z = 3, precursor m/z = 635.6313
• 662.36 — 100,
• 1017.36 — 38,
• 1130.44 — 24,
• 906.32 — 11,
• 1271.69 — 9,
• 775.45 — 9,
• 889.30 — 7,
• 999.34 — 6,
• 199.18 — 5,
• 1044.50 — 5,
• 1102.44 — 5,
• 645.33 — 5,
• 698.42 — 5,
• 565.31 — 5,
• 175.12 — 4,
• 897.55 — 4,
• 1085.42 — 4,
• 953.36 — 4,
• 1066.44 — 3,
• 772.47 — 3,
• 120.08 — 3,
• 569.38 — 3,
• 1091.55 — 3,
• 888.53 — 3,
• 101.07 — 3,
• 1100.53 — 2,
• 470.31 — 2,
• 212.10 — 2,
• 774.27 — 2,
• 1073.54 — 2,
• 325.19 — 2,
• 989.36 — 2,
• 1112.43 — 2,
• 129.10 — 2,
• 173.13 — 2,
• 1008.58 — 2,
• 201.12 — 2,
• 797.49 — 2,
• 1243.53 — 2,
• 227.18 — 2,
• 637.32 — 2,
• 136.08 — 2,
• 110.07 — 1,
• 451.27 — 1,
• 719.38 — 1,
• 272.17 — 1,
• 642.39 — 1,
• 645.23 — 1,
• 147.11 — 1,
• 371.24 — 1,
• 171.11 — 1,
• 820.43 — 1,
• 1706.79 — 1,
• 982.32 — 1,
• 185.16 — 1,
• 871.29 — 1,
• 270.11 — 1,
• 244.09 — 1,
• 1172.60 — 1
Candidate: SGM(+15.99)SHEEDQLIPNLYR
Confidence in the match: 0.99
Formula: C80H125N23O29S; Monoisotopic mass: 1903.8734 Da; Mass error: -0.7 ppm; Explained intensity: 75%; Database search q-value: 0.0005; Neutral mass: 1903.872 Da; Order not shown by the fragments: S1-E6, L14-Y15
Fragment ions: y1 (175.12); y3 (451.27); y4 (565.31); y5 (662.36); y6 (775.45); y7 (888.53); b6 (645.23); b7 (774.27); b8 (889.30); b9 (1017.36); b10 (1130.44); b11 (1243.53); y5-NH3 (645.33); b8-H2O (871.29); b9-CH4SO (953.36); b9-H2O (999.34); b10-CH4SO (1066.44); b10-H2O (1112.43); a9 (989.36); a10 (1102.44); internal LI-CO (199.18); internal PN (212.10); internal LI (227.18); internal DQ (244.09); internal IPN (325.19); Q immonium (101.07); H immonium (110.07); Y immonium (136.08)

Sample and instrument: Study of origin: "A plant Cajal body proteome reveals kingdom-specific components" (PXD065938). Material from Nicotiana benthamiana was analysed. Experimental condition: material: leaf nuclear fractions and isolated Cajal bodies; extract: fluorescence-activated sorted nuclei and particles, crosslink reversed; method: label-free, Orbitrap Exploris 480, top20 HCD; pooled peak list. Protein cleavage by trypsin. The software merged each recognised isotope cluster into one peak at charge 1.